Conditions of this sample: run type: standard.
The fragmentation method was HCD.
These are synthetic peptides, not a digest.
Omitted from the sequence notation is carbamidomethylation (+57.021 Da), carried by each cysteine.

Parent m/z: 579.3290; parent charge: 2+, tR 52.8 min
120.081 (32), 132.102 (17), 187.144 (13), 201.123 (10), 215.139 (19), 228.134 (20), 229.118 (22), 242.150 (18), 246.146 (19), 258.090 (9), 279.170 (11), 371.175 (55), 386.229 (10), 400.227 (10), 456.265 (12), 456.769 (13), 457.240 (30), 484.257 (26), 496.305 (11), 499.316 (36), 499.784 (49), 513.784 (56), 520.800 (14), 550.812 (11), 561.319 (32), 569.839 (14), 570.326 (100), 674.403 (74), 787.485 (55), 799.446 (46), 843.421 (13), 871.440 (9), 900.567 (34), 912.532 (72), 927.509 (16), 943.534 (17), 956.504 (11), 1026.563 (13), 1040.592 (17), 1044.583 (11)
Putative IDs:
1. CPLLLRCLI (prob. 99%)
Modifications: only the fixed ones; Molecular formula: C51H92N14O12S2; Error: -2.3 ppm; Matched intensity: 52%; Neutral mass: 1156.643 Da; Residues the ladder does not order: R6-C7
Ion assignments: y1 132.102 | b2 258.090 | b3 371.175 | a4 456.265 | b7^2+ 457.240 | b4 484.257 | y8^2+ 499.316 | b8^2+ 513.784 | y4 561.319 | precursor-H2O^2+ 570.326 | y5 674.403 | y6 787.485 | y7 900.567 | b8 1026.563